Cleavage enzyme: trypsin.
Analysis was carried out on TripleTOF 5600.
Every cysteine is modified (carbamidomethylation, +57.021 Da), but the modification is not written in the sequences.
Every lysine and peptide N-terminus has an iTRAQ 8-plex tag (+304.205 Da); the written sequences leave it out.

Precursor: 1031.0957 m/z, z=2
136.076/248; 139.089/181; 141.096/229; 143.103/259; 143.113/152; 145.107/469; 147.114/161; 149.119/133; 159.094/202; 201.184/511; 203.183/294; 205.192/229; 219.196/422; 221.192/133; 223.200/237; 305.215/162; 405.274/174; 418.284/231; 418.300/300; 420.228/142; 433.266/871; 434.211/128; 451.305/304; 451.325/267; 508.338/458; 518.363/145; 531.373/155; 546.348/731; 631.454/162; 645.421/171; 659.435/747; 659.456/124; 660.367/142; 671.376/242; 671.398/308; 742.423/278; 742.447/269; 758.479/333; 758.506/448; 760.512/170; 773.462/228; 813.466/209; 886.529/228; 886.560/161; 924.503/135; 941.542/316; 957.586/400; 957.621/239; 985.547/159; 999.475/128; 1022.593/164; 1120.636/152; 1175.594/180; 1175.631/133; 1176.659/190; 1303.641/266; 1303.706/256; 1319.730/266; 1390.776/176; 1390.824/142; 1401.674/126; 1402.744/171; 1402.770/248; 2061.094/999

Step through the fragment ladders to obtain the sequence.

With a charge of 2+, the precursor at m/z 1031.0957 amounts to 2060.177 Da as a neutral molecule.

y fragments, read from the C-terminus, starting with one water and one proton (19.018):
y1 451.325: +432.307 = K(+304.21)
y2 508.338: +57.013 = G
y3 671.398: +163.060 = Y
y4 742.447: +71.049 = A
y5 813.466: +71.019 = A
y6 941.542: +128.076 = Q
y8 1175.631: +234.089 = a gap that fits A + Y, or F + S (order open)
y9 1303.706: +128.075 = Q
y10 1402.770: +99.064 = V
From: last y ion; to: whole peptide (MH+); difference: 658.41 = a gap of unknown composition

Reading the b ions from the N-terminus, with a proton (1.007) as the start:
b1 433.266: +432.259 = Q with the terminal +304.21
b2 546.348: +113.082 = L/I
b3 659.435: +113.087 = L/I
b4 758.506: +99.071 = V
b5 886.560: +128.054 = Q
b6 957.586: +71.026 = A
b? 1319.730: +362.144 = a gap of unknown composition
b? 1390.776: +71.046 = A
MH+ - H2O - last b ion: 652.40 = a gap of unknown composition

From b 957.586, y 941.542 and the neutral mass: 163.06 = Y

The peptide in the match is QLIVQAYQAAYGK, at 2060.188 Da by calculation. Telling L from I takes more than these masses.

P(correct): 0.99
Matched peaks: 136.076 = immonium Y; 405.274 = a1; 433.266 = b1; 451.325 = y1; 508.338 = y2; 518.363 = a2; 546.348 = b2; 631.454 = a3; 659.435 = b3; 671.398 = y3; 742.447 = y4; 758.506 = b4; 813.466 = y5; 886.560 = b5; 924.503 = y6-NH3; 941.542 = y6; 957.586 = b6; 1022.593 = precursor-NH3++; 1175.631 = y8; 1303.706 = y9; 1319.730 = b9; 1390.776 = b10; 1402.770 = y10